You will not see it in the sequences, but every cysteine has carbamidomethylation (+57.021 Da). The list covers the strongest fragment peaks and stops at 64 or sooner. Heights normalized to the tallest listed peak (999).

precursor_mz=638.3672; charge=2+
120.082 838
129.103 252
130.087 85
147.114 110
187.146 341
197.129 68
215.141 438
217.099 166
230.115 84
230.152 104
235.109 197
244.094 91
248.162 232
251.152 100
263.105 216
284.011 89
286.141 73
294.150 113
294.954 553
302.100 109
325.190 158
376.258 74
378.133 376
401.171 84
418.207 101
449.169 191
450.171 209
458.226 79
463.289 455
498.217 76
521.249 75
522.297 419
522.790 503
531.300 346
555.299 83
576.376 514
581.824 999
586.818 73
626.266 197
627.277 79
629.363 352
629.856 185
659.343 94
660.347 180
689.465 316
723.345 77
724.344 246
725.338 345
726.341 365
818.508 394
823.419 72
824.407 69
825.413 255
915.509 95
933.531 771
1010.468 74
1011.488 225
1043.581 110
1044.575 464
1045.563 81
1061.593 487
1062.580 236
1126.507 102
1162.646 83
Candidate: LTQDEIISKTK
Estimated confidence: very high, 99%
Modifications: none; Chemical formula: C55H98N14O20; Calculated monoisotopic mass: 1274.7082 Da; Precursor error: +9.1 ppm; From protein: Kinesin light chain 1 (KLC1, Q07866); Taxon: Homo sapiens; Residues the ladder does not order: none
Annotated peaks:
| m/z | ion |
|---|---|
| 129.103 | y1-H2O |
| 130.087 | y1-NH3 |
| 147.114 | y1 |
| 187.146 | a2 |
| 197.129 | b2-H2O |
| 215.141 | b2 |
| 230.115 | internal-TQ |
| 230.152 | y2-H2O |
| 244.094 | internal-QD |
| 248.162 | y2 |
| 325.190 | b3-H2O |
| 376.258 | y3 |
| 458.226 | b4 |
| 463.289 | y4 |
| 522.297 | y9-H2O(2+) |
| 522.790 | y9-NH3(2+) |
| 531.300 | y9(2+) |
| 576.376 | y5 |
| 581.824 | y10(2+) |
| 629.363 | p-H2O(2+) |
| 629.856 | p-NH3(2+) |
| 689.465 | y6 |
| 818.508 | y7 |
| 933.531 | y8 |
| 1043.581 | y9-H2O |
| 1044.575 | y9-NH3 |
| 1061.593 | y9 |
| 1162.646 | y10 |

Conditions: The biological material was derived from Homo sapiens. The proteins had been digested by trypsin. Fragmentation = HCD.